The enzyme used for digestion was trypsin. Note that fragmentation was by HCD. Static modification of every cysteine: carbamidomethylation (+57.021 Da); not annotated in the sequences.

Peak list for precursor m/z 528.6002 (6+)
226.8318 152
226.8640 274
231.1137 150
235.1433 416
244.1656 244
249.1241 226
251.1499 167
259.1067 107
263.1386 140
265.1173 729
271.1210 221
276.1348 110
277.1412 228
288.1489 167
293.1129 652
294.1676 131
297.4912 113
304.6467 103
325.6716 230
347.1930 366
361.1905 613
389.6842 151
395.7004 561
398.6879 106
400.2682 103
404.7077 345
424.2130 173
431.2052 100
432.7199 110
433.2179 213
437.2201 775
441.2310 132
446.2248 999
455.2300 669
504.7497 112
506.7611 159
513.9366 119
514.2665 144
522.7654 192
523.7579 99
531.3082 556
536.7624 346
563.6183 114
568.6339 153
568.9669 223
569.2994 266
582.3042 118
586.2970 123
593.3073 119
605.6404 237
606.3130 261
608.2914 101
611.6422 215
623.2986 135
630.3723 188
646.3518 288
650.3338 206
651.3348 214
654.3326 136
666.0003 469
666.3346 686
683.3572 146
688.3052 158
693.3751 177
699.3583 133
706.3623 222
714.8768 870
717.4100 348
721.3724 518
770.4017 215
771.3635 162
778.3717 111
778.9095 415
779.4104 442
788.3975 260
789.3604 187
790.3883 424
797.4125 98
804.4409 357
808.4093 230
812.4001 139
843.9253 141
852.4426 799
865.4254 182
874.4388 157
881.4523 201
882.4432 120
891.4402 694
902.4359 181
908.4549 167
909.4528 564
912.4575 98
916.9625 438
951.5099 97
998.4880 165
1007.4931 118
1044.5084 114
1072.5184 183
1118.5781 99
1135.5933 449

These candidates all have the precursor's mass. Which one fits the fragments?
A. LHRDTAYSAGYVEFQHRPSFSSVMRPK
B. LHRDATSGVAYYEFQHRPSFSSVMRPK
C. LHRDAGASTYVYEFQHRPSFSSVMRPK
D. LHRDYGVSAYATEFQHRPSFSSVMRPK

C fits best.

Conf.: almost certain
Labelled peaks: 244.1656 = y2, 400.2682 = y3, 531.3082 = y4, 630.3723 = y5, 717.4100 = y6, 804.4409 = y7, 951.5099 = y8, 1135.5933 = y10, 646.3518 = y11^2+, 714.8768 = y12^2+, 778.9095 = y13^2+, 852.4426 = y14^2+, 568.6339 = y14^3+, 916.9625 = y15^2+, 611.6422 = y15^3+, 998.4880 = y16^2+, 666.0003 = y16^3+, 882.4432 = y23^3+, 251.1499 = b2, 650.3338 = b6, 325.6716 = b6^2+, 721.3724 = b7, 361.1905 = b7^2+, 808.4093 = b8, 404.7077 = b8^2+, 909.4528 = b9, 455.2300 = b9^2+, 1072.5184 = b10, 536.7624 = b10^2+, 586.2970 = b11^2+, 1007.4931 = b26^3+, 1118.5781 = y10-17, 706.3623 = y12-17^2+, 770.4017 = y13-17^2+, 843.9253 = y14-17^2+, 908.4549 = y15-17^2+, 790.3883 = b8-18, 395.7004 = b8-18^2+, 891.4402 = b9-18, 446.2248 = b9-18^2+, 693.3751 = a7, 235.1433 = YV-28 internal, 263.1386 = YV internal, 265.1173 = TY internal, 276.1348 = FQ internal, 288.1489 = MR internal, 293.1129 = YE internal, 294.1676 = HR internal, 568.9669 = y14^3+ isotope, 569.2994 = y14^3+ 2nd isotope, 666.3346 = y16^3+ isotope, 779.4104 = y13^2+ isotope